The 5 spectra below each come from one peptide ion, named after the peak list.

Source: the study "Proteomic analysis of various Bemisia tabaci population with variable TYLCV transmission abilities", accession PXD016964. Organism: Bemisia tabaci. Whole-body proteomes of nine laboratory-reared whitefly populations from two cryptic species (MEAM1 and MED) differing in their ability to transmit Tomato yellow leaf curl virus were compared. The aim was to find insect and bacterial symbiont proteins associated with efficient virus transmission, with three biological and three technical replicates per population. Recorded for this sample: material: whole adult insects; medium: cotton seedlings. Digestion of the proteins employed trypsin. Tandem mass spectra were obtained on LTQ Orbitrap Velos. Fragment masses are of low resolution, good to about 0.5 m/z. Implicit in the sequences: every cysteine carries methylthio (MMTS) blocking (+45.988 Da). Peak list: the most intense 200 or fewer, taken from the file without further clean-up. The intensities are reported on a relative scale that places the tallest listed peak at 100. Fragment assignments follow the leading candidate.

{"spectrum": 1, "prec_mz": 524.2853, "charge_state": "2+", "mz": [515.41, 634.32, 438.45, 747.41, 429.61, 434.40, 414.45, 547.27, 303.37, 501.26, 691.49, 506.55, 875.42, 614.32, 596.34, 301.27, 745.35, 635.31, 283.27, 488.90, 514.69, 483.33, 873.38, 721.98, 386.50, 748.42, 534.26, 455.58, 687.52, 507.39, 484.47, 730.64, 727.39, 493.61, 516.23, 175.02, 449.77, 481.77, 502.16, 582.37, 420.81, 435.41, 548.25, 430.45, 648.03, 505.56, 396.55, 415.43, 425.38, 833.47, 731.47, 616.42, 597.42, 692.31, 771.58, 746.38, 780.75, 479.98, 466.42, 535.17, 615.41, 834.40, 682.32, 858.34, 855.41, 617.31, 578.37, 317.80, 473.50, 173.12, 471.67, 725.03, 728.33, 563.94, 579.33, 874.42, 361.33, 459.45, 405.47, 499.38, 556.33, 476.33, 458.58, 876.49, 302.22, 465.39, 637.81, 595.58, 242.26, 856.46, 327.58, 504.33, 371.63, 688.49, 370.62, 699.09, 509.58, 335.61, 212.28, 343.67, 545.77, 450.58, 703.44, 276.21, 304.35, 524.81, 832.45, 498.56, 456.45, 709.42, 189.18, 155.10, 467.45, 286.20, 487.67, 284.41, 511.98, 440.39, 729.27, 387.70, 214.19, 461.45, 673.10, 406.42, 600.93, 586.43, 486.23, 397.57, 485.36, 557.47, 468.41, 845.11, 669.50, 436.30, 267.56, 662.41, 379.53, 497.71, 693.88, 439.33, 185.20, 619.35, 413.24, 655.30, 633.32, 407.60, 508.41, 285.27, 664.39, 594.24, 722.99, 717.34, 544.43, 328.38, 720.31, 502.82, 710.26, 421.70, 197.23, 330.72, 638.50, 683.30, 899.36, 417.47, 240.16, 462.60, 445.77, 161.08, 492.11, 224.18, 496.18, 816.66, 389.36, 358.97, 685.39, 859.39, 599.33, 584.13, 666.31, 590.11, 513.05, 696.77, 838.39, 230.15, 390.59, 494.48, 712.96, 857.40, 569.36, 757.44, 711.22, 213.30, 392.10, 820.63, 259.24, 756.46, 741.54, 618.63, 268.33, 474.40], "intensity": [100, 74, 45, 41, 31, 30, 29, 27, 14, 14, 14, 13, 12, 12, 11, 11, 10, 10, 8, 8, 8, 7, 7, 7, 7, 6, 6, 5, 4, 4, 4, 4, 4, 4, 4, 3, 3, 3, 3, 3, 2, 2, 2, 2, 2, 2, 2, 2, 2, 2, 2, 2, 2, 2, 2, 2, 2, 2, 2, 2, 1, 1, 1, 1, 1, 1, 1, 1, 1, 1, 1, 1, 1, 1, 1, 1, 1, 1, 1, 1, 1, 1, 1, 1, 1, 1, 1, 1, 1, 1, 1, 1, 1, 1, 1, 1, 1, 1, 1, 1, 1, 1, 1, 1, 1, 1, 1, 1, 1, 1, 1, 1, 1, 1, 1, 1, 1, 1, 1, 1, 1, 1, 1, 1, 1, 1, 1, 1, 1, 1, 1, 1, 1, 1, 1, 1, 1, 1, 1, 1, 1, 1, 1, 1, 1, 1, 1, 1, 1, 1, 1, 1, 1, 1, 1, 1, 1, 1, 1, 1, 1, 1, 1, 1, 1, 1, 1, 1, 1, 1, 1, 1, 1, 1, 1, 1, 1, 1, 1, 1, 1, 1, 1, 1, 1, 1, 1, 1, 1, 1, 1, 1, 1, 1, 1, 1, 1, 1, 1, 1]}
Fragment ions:
y1+ 175.02
y3+ 434.40
y4+ 547.27
y5+ 634.32
y6+ 747.41
y7+ 875.42
y7++ 438.45
y8++ 488.90
b3+ 301.27
b5+ 501.26
b6+ 614.32
b7+ 745.35
b8+ 873.38
b3-H2O+ 283.27
b5-H2O+ 483.33
b6-H2O+ 596.34
b7-H2O+ 727.39
precursor-H2O++ 515.41
y3+ isotope 435.41
b5+ isotope 502.16
y4+ isotope 548.25
b6-H2O+ isotope 597.42
b6+ isotope 615.41
y5+ isotope 635.31
b7-H2O+ isotope 728.33
b7+ isotope 746.38
y6+ isotope 748.42
b8+ isotope 874.42
y7+ isotope 876.49
Rank 1: ATQLSLMQR [99%]

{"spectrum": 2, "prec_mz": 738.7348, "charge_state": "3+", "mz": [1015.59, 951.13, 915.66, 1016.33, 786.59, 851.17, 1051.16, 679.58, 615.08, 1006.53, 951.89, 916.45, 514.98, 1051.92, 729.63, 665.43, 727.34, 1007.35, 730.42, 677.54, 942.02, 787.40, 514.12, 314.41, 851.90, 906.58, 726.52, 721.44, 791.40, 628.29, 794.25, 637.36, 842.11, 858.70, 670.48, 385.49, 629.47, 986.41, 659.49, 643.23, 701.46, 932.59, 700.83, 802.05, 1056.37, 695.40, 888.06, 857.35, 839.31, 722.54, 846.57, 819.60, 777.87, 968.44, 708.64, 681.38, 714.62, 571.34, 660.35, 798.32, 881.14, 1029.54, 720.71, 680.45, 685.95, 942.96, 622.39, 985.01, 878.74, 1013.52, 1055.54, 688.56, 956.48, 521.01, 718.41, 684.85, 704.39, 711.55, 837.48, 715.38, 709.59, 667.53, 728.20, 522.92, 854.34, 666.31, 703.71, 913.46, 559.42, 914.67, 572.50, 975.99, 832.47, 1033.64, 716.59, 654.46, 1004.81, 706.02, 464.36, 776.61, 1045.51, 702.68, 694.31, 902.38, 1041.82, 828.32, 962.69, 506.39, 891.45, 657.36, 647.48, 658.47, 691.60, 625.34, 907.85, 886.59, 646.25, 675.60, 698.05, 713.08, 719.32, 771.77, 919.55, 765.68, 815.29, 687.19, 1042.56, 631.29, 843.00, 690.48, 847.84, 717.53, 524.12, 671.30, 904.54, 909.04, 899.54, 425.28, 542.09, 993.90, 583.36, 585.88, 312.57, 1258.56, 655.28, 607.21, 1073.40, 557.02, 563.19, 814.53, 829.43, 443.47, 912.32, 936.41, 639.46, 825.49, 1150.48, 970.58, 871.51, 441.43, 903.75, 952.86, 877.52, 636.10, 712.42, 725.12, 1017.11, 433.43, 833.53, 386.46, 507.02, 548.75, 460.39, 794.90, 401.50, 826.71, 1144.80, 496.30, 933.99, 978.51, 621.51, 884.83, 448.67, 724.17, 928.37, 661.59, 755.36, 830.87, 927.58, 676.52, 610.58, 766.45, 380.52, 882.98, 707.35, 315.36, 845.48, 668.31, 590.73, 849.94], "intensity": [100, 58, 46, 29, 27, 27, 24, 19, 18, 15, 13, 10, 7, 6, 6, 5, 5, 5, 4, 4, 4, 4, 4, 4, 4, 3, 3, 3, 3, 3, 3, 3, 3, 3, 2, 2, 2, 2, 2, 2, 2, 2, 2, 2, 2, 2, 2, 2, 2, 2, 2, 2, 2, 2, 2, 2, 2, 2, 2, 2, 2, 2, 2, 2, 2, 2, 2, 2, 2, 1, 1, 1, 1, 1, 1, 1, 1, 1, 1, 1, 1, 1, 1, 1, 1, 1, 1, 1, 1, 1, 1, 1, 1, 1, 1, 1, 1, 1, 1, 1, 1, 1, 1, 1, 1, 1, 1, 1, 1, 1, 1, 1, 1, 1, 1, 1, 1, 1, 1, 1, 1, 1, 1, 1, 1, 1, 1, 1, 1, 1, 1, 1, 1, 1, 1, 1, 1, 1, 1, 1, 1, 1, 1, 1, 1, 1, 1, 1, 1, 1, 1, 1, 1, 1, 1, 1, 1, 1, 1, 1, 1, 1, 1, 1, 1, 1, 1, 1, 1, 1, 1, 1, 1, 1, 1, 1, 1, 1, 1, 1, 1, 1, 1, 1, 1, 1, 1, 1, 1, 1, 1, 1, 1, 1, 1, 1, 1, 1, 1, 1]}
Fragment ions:
y7+ 786.59
y9++ 514.98
y11++ 615.08
y12++ 679.58
y15++ 851.17
y16++ 915.66
y17++ 951.13
y18++ 1015.59
y19++ 1051.16
b3+ 314.41
b5+ 514.12
b6+ 643.23
b9+ 986.41
y18-H2O++ 1006.53
y7+ isotope 787.40
Rank 1: LAEAEETIESLNQKVVALEK [99%]

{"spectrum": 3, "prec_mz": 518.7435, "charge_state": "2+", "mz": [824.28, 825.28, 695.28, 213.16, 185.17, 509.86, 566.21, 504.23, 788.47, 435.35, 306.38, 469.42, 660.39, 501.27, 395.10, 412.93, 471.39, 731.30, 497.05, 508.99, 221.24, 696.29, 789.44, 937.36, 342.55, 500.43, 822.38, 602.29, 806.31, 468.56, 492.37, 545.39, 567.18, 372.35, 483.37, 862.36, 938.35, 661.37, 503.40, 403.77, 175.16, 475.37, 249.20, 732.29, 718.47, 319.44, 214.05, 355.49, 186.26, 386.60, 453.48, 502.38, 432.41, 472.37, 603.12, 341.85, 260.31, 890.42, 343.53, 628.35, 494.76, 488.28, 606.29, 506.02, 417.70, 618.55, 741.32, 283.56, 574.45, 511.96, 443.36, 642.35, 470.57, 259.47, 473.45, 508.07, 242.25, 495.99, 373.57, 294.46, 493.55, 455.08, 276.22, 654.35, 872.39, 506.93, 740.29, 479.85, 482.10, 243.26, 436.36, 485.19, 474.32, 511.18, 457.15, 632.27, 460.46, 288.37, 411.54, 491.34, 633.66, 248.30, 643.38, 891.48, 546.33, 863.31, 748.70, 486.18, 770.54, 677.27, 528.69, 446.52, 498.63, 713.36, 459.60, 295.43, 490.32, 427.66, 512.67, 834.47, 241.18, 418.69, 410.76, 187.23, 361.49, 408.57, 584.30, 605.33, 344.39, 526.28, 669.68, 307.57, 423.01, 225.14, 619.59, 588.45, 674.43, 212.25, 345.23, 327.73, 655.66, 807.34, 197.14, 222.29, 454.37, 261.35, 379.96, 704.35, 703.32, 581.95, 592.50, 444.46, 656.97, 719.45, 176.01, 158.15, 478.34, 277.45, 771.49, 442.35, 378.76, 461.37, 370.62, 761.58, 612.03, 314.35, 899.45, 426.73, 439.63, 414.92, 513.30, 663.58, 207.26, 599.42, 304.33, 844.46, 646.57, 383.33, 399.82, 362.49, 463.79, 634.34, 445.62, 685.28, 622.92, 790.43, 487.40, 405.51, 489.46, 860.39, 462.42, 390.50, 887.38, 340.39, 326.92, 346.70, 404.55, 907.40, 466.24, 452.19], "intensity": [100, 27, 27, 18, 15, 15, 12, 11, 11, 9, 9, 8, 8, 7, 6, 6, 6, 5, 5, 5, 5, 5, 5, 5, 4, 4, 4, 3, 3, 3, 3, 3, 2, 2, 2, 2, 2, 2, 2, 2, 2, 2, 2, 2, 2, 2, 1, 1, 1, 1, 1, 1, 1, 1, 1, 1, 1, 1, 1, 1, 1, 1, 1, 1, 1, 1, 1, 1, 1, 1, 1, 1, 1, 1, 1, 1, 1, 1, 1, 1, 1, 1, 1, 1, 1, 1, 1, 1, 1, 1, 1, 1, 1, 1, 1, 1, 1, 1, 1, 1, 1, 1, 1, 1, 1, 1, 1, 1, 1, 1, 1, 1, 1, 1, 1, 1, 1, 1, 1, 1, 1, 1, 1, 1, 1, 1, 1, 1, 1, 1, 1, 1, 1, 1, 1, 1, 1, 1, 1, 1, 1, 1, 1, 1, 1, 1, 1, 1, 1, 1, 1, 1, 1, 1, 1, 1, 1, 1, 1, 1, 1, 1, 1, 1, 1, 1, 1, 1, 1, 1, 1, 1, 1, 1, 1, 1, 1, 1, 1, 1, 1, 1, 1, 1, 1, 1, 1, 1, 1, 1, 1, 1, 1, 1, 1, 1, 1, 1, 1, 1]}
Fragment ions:
y3+ 435.35
y4+ 566.21
y5+ 695.28
y6+ 824.28
y7+ 937.36
y7++ 469.42
b2+ 213.16
b4+ 471.39
b5+ 602.29
b6+ 731.30
y6-H2O+ 806.31
a2+ 185.17
precursor-H2O++ 509.86
y3+ isotope 436.36
b4+ isotope 472.37
y4+ isotope 567.18
b5+ isotope 603.12
y5+ isotope 696.29
b6+ isotope 732.29
y6-H2O+ isotope 807.34
y6+ isotope 825.28
y7+ isotope 938.35
Rank 1: VLEEMEMR [99%]

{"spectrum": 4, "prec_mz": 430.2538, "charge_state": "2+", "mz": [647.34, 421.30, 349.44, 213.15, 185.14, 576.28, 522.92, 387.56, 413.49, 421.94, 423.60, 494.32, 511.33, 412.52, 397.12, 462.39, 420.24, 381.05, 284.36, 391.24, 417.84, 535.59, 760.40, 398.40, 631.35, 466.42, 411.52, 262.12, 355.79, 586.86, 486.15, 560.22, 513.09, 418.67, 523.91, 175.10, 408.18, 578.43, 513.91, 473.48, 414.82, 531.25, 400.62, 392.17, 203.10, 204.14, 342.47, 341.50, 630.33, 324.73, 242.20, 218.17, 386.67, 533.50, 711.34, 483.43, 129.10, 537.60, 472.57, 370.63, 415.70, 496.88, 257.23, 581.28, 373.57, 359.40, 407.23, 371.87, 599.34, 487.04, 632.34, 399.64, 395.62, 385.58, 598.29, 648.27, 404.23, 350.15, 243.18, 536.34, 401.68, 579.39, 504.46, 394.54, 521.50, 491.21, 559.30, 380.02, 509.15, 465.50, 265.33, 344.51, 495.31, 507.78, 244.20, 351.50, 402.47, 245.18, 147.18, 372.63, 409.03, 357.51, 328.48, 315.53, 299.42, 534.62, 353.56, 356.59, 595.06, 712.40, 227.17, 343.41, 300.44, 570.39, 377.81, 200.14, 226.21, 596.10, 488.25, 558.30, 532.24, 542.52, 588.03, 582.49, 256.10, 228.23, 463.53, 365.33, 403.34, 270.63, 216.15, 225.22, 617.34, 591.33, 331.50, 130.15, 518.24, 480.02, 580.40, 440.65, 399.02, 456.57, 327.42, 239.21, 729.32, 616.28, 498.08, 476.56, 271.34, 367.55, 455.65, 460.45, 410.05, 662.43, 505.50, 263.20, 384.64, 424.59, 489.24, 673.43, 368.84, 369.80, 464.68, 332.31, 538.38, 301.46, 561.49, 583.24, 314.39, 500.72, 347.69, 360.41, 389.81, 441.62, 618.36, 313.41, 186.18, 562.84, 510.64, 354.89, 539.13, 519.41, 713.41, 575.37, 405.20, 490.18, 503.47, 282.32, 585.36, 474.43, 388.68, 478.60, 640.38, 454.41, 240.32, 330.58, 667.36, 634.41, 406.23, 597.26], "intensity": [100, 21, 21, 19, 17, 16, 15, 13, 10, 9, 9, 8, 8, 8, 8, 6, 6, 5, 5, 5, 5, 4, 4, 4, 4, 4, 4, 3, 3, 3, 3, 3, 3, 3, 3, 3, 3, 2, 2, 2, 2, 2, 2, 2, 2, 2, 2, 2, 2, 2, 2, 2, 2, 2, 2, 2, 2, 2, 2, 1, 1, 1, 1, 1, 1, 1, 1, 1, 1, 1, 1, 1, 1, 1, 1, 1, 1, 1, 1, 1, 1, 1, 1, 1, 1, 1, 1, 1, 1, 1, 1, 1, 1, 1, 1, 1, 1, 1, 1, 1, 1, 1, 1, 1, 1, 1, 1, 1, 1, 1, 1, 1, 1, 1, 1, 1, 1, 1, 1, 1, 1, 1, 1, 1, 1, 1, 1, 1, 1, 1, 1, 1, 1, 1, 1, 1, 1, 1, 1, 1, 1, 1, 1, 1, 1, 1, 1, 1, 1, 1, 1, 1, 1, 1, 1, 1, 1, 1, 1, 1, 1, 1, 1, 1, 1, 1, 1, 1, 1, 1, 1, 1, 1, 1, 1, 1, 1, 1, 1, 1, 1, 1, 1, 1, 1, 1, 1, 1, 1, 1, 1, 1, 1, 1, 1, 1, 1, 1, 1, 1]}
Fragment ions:
y1+ 175.10
y2+ 262.12
y4+ 462.39
y5+ 576.28
y6+ 647.34
y7+ 760.40
b2+ 213.15
b4+ 398.40
b5+ 511.33
b5-NH3+ 494.32
a2+ 185.14
precursor-H2O++ 421.30
y4+ isotope 463.53
b5-NH3+ isotope 495.31
y6+ isotope 648.27
Rank 1: VLANISSR [99%]

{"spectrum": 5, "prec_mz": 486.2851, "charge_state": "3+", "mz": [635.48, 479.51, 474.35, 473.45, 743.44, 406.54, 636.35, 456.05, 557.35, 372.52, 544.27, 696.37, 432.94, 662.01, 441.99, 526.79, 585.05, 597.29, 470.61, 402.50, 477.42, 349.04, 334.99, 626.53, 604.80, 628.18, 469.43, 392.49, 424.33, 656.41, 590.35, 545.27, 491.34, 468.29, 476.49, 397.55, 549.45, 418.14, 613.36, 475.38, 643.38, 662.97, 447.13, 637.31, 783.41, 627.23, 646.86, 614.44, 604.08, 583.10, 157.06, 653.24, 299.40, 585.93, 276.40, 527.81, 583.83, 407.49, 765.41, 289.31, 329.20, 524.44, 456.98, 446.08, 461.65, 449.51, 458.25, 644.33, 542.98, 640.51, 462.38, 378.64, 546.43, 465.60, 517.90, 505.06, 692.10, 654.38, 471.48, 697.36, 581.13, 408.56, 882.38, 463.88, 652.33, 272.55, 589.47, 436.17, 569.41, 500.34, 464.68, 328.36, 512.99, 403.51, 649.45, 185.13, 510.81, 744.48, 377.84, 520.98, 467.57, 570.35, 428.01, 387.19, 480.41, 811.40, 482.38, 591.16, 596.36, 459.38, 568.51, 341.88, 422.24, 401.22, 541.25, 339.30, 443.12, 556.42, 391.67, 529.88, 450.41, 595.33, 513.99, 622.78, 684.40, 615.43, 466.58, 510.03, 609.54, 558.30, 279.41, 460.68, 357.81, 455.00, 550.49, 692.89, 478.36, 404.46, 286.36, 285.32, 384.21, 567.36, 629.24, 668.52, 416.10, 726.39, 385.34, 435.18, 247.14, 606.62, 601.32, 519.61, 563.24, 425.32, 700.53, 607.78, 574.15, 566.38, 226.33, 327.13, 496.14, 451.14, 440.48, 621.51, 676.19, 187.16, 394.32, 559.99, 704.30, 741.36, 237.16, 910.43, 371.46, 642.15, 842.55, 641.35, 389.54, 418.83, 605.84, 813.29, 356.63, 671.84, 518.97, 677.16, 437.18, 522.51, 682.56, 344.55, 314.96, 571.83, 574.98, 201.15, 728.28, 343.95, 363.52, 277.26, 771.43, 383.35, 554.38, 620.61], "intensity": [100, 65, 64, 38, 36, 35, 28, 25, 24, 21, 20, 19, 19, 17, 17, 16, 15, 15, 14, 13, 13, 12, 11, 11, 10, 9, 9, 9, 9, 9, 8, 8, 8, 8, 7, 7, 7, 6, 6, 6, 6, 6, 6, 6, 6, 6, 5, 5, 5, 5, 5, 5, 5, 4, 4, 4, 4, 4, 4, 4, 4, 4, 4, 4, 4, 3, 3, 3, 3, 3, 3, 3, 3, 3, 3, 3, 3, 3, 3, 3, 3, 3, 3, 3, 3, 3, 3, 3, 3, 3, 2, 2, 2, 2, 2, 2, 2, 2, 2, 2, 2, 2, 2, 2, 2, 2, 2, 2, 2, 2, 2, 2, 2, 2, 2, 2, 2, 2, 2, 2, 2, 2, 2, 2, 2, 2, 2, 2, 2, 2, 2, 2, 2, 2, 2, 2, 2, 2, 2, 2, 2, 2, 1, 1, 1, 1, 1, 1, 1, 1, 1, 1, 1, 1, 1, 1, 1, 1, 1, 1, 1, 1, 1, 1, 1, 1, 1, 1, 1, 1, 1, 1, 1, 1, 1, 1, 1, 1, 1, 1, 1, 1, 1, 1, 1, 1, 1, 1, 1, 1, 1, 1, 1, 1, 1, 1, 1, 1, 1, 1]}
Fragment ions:
y5+ 557.35
y6+ 656.41
y7+ 743.44
y7++ 372.52
b5-H2O+ 597.29
b6-H2O+ 696.37
b8-H2O++ 441.99
b11-H2O++ 590.35
y9++ or y4+ 470.61
y5+ isotope 558.30
b6-H2O+ isotope 697.36
y7+ isotope 744.48
Rank 1: EYKPPVSVSPLIK [95%]